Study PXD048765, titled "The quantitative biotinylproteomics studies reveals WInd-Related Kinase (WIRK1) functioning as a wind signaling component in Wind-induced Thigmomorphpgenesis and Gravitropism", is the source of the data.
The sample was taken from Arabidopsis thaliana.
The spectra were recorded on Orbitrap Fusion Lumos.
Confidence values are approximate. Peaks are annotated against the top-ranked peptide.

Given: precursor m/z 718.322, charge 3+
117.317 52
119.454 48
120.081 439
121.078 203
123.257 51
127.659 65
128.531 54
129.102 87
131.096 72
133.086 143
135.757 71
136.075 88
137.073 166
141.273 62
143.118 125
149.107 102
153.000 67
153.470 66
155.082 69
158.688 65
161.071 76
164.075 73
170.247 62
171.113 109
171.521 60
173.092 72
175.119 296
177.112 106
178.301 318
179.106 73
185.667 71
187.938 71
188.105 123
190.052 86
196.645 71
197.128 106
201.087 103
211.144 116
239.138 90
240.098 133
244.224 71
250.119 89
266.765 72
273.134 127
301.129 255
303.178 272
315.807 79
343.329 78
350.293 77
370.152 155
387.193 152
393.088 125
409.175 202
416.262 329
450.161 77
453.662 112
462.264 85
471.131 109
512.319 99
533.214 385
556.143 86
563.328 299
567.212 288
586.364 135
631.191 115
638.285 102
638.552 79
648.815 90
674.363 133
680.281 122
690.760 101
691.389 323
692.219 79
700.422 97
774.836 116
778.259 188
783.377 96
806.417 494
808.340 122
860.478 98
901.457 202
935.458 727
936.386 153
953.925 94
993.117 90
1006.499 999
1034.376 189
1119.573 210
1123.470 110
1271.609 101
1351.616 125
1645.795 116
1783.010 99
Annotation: y1 175.119 | y2 303.178 | y3 416.262 | y4 563.328 | y5 691.389 | y6 806.417 | y7 935.458 | y8 1006.499 | y9 1119.573 | b2 301.129 | b4 631.191 | b5 778.259 | b7 1034.376 | y5-NH3 674.363 | b3-H3PO4 370.152 | b4-H3PO4 533.214 | b5-H3PO4 680.281 | b6-H3PO4 808.340 | a2 273.134 | internal-AE-CO 173.092 | internal-AE 201.087 | imm. F 120.081 | imm. Y 136.075
Likeliest peptide: NWS[Phospho]YFQQLAEDQFIQR (99%)
PTMs: phosphorylation on S3; Explained intensity: 47%; Bonds covered: 12 of 15; From protein: RAF-like serine/threonine-protein kinase 20 (RAF20, Q9SAJ2); Protein positions: 821-836; Species: Arabidopsis thaliana